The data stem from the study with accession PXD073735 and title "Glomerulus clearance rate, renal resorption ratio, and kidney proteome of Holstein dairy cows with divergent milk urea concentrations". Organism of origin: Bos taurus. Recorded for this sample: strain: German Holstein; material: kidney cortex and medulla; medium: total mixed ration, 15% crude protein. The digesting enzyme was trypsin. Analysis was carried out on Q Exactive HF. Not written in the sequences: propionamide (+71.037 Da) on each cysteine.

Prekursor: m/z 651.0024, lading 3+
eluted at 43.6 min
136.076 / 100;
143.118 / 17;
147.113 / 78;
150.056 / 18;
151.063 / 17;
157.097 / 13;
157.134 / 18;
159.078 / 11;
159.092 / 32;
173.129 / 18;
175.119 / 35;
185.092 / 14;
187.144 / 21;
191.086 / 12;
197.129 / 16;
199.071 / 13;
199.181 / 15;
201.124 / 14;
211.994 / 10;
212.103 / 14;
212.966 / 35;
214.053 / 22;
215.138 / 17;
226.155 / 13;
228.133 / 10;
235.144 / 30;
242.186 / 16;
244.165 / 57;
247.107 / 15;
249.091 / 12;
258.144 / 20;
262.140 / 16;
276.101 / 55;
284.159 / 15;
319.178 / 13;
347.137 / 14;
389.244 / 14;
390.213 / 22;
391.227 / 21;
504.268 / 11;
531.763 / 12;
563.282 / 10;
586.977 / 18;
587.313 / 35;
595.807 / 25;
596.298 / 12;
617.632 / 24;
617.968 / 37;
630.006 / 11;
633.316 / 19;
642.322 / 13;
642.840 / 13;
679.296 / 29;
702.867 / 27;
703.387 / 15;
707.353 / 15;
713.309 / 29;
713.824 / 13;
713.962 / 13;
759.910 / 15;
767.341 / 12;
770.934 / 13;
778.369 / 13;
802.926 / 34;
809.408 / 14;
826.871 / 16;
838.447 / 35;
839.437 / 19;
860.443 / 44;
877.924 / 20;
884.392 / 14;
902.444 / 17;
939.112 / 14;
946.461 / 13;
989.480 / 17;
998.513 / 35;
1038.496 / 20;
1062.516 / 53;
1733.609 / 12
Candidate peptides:
  AGM(+15.99)ASITLKPNM(+15.99)SLDLEK [0.90]
PTMs: oxidation on M3 and oxidation on M12; Molecular formula: C82H143N21O29S2; Theoretical neutral mass: 1949.9802 Da; Error: +2.6 ppm; Explained intensity: 26%; Cleavages seen: 8 of 17; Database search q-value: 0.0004; Source protein: long-chain-fatty-acid--CoA ligase (SLC27A6, A0AAA9SII8); Location: 580-597; Neutral mass: 1949.985 Da
Fragment ions:
* 147.11 = y1
* 276.10 = b3
* 1062.52 = y9
* 838.45 = y15++
* 998.51 = y9-CH4SO
* 802.93 = y14++
* 702.87 = y12++
* 595.81 = y10++
* 258.14 = y2-H2O
* 389.24 = y3
* 347.14 = b4
* 212.10 = b3-CH4SO
* 770.93 = y14-CH4SO++
* 531.76 = y9++
* 504.27 = y4